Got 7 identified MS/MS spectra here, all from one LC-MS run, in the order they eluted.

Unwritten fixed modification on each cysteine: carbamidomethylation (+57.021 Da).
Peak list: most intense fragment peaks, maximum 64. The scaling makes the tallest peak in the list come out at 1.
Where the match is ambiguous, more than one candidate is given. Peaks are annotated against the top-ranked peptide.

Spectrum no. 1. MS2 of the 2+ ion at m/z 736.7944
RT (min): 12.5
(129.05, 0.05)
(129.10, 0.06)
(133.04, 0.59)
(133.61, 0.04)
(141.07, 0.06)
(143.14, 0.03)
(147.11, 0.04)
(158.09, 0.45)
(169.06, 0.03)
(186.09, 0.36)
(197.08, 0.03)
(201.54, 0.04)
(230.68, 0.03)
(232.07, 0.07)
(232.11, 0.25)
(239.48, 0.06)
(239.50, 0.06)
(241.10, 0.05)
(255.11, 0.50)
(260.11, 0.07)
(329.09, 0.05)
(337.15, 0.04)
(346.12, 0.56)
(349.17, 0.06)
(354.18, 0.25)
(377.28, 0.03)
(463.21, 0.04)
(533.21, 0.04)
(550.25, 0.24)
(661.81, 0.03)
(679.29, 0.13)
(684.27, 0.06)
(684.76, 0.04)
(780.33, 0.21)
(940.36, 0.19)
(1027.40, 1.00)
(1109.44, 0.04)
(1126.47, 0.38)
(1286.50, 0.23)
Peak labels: y1 at 147.11; y3 at 349.17; y4 at 463.21; y5 at 550.25; y6 at 679.29; y7 at 780.33; y8 at 940.36; y9 at 1027.40; y10 at 1126.47; y11 at 1286.50; b2 at 186.09; b3 at 346.12; y1-H2O at 129.10; y5-NH3 at 533.21; y10-NH3 at 1109.44; b2-NH3 at 169.06; b3-NH3 at 329.09; a2 at 158.09; int. AC at 232.07; int. CV-CO at 232.11; int. CV at 260.11; imm(C(cam)) at 133.04
Peptide: NACVSCTESNSDK with an M+1 precursor
Estimated confidence: 99%
Also possible: none
Chemical formula: C54H90N18O26S2
Protein match: VSP with INR (GL50803_00101074, E2RU43)
Species: Giardia intestinalis

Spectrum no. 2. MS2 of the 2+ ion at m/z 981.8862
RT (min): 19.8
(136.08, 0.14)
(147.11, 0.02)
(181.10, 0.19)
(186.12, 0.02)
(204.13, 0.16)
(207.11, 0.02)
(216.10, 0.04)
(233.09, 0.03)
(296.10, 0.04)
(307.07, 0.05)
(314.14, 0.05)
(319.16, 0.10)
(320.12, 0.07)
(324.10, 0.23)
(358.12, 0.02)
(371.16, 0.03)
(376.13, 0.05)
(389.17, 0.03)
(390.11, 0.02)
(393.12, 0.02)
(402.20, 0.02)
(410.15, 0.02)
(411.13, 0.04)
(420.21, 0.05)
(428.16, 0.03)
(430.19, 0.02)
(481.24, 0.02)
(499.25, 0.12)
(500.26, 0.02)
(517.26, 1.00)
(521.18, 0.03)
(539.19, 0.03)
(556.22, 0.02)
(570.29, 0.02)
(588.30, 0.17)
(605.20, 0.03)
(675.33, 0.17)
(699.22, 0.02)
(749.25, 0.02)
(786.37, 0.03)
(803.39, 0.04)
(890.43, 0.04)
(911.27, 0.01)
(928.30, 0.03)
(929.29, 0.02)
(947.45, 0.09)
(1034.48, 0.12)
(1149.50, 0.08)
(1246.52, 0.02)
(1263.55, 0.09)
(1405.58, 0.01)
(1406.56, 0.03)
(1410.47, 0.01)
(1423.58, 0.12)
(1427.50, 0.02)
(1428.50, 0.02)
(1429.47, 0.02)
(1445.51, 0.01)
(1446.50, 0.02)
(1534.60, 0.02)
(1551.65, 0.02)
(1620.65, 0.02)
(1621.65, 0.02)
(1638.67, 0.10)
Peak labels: y1 at 147.11; y2 at 204.13; y3 at 319.16; y4 at 420.21; y5 at 517.26; y6 at 588.30; y7 at 675.33; y8 at 803.39; y9 at 890.43; y10 at 947.45; y11 at 1034.48; y12 at 1149.50; y13 at 1263.55; y14 at 1423.58; y15 at 1551.65; y16 at 1638.67; b2 at 324.10; b3 at 411.13; b4 at 539.19; b5 at 699.22; b7 at 928.30; b13 at 1445.51; y2-H2O at 186.12; y4-H2O at 402.20; y5-H2O at 499.25; y6-H2O at 570.29; y8-NH3 at 786.37; y13-NH3 at 1246.52; y14-H2O at 1405.58; y14-NH3 at 1406.56; y15-NH3 at 1534.60; y16-H2O at 1620.65; y16-NH3 at 1621.65; b4-H2O at 521.18; b7-NH3 at 911.27; b13-H2O at 1427.50; a2 at 296.10; int. SQ at 216.10; int. PTD at 314.14; int. CSQ-H2O at 358.12; int. PTDG at 371.16; int. CSQ at 376.13; int. CND at 390.11; imm(Y) at 136.08; b13-H2O iso1 at 1428.50; b13 iso1 at 1446.50
Peptide: YCSQCNDSGSQSAPTDGK with an M+1 precursor
Estimated confidence: 99%
Also possible: none
Chemical formula: C75H116N24O34S2
Protein match: VSP (GL50803_0041472, A8BBQ0)
Species: Giardia intestinalis

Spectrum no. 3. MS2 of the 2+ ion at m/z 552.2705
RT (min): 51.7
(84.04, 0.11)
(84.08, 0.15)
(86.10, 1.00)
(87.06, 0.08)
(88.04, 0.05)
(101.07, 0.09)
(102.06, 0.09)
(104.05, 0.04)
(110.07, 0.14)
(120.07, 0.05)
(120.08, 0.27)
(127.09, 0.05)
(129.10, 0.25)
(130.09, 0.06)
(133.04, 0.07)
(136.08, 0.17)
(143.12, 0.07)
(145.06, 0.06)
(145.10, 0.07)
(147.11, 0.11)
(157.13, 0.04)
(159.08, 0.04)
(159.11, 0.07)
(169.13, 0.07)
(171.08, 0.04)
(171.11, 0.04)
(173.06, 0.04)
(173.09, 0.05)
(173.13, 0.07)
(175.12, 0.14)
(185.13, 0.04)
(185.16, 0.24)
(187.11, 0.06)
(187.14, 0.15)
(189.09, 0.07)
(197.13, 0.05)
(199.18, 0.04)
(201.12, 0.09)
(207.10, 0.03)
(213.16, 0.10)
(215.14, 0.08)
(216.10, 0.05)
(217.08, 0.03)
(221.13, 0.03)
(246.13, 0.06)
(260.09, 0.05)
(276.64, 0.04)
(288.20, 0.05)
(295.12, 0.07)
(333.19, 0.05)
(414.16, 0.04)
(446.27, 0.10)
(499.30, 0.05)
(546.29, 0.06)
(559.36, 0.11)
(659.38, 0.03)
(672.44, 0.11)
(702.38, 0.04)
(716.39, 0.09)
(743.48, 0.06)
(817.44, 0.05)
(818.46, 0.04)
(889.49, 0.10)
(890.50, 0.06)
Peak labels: y1 at 175.12; y2 at 288.20; y4 at 546.29; y5 at 659.38; y6 at 716.39; y7 at 817.44; b2 at 173.06; a1 at 88.04; a2 at 145.06; imm(E-H2O) at 84.04; imm(L/I) at 86.10; imm(N) at 87.06; imm(E) at 102.06
Peptide: N[+0.9840]GNTGLEELR
Estimated confidence: 90%
Also possible: none
Chemical formula: C44H74N14O19
Precursor error: +0.9 ppm
Protein match: Transketolase (GL50803_009704, A8BVD3)
Species: Giardia intestinalis

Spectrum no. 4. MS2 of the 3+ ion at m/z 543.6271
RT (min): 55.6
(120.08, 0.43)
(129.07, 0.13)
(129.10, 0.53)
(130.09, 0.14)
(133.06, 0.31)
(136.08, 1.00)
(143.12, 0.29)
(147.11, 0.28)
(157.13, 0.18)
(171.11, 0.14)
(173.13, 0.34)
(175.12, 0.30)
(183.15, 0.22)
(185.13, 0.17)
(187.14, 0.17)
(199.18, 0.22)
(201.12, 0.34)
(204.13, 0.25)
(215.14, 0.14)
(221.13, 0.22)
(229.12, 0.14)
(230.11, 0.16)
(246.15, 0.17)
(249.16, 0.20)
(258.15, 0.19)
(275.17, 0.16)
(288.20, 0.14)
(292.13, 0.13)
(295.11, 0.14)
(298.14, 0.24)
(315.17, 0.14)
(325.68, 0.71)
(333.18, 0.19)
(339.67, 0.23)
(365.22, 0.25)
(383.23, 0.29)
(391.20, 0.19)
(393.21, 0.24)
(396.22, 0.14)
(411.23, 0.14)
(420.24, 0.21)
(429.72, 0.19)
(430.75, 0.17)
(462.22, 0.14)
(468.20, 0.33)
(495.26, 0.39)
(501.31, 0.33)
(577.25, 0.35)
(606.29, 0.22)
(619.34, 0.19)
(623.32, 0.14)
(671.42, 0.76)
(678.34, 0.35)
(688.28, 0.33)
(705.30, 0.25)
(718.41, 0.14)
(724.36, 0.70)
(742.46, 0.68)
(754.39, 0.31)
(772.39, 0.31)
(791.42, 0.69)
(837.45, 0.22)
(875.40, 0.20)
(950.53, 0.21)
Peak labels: y1 at 147.11; y2 at 275.17; y4 at 495.26; y5 at 623.32; y6 at 724.36; y7 at 837.45; y8 at 950.53; b4 at 468.20; b6 at 678.34; b6++ at 339.67; b7 at 791.42; b7++ at 396.22; y1-H2O at 129.10; y1-NH3 at 130.09; y2-NH3 at 258.15; y5-NH3 at 606.29; imm(Y) at 136.08
Peptide: CGIHPILITQGYQK with an M+1 precursor
Estimated confidence: 99%
Also possible: none
Chemical formula: C73H118N20O20S
Protein match: T-complex protein 1 subunit gamma (GL50803_0017411, A8B8R9)
Species: Giardia intestinalis

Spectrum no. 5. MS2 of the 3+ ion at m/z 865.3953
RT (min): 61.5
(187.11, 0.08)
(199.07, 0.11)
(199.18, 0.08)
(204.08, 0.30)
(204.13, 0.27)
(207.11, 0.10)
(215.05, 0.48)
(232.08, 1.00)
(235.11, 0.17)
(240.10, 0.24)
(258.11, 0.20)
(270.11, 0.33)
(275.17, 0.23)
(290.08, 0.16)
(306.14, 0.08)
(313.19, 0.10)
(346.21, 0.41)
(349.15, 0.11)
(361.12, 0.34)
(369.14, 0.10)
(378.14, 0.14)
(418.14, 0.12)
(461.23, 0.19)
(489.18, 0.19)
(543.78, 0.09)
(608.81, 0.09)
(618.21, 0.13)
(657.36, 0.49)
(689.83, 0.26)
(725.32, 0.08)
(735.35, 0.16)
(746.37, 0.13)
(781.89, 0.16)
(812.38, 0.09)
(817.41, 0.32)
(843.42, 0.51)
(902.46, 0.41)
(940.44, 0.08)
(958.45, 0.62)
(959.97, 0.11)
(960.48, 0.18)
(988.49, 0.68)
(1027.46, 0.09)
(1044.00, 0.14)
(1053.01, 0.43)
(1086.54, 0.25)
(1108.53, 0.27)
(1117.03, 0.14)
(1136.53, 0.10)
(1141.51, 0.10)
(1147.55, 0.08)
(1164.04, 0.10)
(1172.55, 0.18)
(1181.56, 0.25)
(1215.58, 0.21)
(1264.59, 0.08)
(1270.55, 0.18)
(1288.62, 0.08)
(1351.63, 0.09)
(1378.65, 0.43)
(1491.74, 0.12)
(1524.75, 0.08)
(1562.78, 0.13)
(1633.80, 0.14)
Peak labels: y2 at 204.13; y3 at 275.17; y4 at 346.21; y5 at 461.23; y7 at 657.36; y9 at 843.42; y10 at 958.45; y11 at 1086.54; y11++ at 543.78; y12 at 1215.58; y13 at 1378.65; y13++ at 689.83; y14 at 1491.74; y14++ at 746.37; y15 at 1562.78; y15++ at 781.89; y16 at 1633.80; y16++ at 817.41; y18++ at 902.46; y19++ at 959.97; y20++ at 988.49; y21++ at 1053.01; y22++ at 1117.03; y23++ at 1181.56; b2 at 232.08; b3 at 361.12; b4 at 489.18; y2-NH3 at 187.11; y10-H2O at 940.44; y21-H2O++ at 1044.00; y22-NH3++ at 1108.53; y23-H2O++ at 1172.55; a2 at 204.08; int. EQ-H2O at 240.10; int. EQ at 258.11; int. CE at 290.08; int. GIAA at 313.19; int. CEQ at 418.14; y19++ iso1 at 960.48
Peptide: ACEQEGDGIAAIYEKN[+0.9840]GEPVDAAGK with an M+1 precursor
Estimated confidence: 90%
Also possible: none
Chemical formula: C108H169N29O43S
Protein match: Arginine deiminase (GL50803_00112103, E2RU36)
Species: Giardia intestinalis

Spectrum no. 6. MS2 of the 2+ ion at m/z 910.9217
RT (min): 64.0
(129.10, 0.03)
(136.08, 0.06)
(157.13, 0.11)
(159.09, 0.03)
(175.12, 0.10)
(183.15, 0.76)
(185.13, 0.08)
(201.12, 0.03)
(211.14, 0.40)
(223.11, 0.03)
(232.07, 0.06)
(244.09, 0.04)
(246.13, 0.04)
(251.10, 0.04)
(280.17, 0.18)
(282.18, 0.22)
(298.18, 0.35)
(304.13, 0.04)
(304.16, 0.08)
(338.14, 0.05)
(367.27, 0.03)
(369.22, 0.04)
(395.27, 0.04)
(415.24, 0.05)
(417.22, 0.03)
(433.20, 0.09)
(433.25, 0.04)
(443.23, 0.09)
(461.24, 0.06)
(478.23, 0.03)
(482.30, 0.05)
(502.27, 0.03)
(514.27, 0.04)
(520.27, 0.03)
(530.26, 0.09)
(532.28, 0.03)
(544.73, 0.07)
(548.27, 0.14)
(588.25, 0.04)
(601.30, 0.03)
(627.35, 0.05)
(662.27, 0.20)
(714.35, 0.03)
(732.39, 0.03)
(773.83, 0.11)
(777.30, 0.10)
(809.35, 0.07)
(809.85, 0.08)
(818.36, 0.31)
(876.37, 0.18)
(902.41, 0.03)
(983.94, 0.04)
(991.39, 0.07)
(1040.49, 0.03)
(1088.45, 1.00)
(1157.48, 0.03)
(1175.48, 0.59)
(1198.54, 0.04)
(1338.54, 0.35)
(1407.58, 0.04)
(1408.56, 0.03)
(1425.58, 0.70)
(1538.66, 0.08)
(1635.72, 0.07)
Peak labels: y1 at 175.12; y2 at 304.16; y5 at 662.27; y6 at 777.30; y7 at 876.37; y8 at 991.39; y9 at 1088.45; y9++ at 544.73; y10 at 1175.48; y10++ at 588.25; y11 at 1338.54; y12 at 1425.58; y13 at 1538.66; y14 at 1635.72; y14++ at 818.36; b2 at 185.13; b3 at 282.18; b4 at 395.27; b5 at 482.30; b7 at 732.39; y10-H2O at 1157.48; y12-H2O at 1407.58; y12-NH3 at 1408.56; y14-H2O++ at 809.35; y14-NH3++ at 809.85; b6-H2O at 627.35; a2 at 157.13; a4 at 367.27; int. LP-CO at 183.15; int. IS at 201.12; int. LP at 211.14; int. SY-CO at 223.11; int. SY at 251.10; int. PIS-H2O at 280.17; int. PIS at 298.18; int. SYS at 338.14; int. PISY at 461.24; int. PISYS at 548.27; imm(Y) at 136.08
Peptide: ALPISYSPDVDNDEER with an M+1 precursor
Estimated confidence: 99%
Also possible: none
Chemical formula: C77H118N20O31
Protein match: Ankyrin repeat protein 1 (GL50803_00112557, A8B861)
Species: Giardia intestinalis

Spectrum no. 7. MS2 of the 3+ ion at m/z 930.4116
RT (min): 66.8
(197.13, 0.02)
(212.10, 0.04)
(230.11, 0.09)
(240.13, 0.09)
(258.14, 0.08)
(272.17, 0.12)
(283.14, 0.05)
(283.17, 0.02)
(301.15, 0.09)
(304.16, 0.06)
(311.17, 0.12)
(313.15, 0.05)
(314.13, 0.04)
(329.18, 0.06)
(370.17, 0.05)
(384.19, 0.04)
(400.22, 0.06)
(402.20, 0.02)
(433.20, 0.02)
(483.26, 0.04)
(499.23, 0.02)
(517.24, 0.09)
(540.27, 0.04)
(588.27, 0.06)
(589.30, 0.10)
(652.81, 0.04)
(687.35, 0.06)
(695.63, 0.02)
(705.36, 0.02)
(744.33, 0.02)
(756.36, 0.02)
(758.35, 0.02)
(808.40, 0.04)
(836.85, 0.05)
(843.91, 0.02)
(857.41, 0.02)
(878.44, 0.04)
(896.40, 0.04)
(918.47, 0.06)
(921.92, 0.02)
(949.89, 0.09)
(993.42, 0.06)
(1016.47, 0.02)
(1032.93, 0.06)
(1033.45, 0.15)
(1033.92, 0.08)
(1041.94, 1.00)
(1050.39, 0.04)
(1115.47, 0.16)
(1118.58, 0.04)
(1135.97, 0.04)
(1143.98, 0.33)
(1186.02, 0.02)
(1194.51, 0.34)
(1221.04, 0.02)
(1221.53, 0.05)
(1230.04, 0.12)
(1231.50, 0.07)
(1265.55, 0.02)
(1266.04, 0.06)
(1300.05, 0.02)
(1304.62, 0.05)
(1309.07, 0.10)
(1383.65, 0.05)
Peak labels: y2 at 304.16; y3 at 433.20; y4 at 589.30; y7 at 918.47; y8++ at 517.24; y13++ at 836.85; y15++ at 949.89; y16++ at 993.42; y17++ at 1041.94; y18++ at 1115.47; y19++ at 1143.98; y20++ at 1194.51; y21++ at 1230.04; y22++ at 1265.55; y23++ at 1309.07; b3 at 258.14; b4 at 329.18; b5 at 400.22; b8 at 705.36; y8-NH3 at 1016.47; y17-H2O++ at 1032.93; y21-H2O++ at 1221.04; y21-NH3++ at 1221.53; y23-H2O++ at 1300.05; b3-H2O at 240.13; b4-H2O at 311.17; b6-H2O at 483.26; b7-H2O at 540.27; b8-H2O at 687.35; int. SAA-H2O at 212.10; int. SAA at 230.11; int. AATG at 301.15; int. SPE at 314.13; y22++ iso1 at 1266.04
Peptide: AVSAATGFPSPESCNYDDITDREER with an M+2 precursor
Estimated confidence: 99%
Also possible: none
Chemical formula: C115H175N33O46S
Protein match: Intraflagellar transport protein 54 (GL50803_009098, A8B976)
Species: Giardia intestinalis

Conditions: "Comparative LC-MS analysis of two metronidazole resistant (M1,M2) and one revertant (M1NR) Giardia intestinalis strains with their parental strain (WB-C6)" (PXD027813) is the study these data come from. The origin of the sample is Giardia lamblia ATCC 50803. Proteomic comparison of two UV-mutagenesis-derived, in vitro selected metronidazole-resistant Giardia intestinalis lines (M1, M2) and a spontaneous sensitive revertant (M1NR) with their parental line WB-C6, to find changes underlying metronidazole resistance. Four replicates per line were grown without metronidazole; M1 was also grown with 20 µM metronidazole. Sample details: material: trophozoite cells; medium: TYI-S-33; strain: WB-C6; genotype: parental, metronidazole sensitive. Digested with trypsin. Acquisition details: instrument Q Exactive Plus, fragmentation HCD.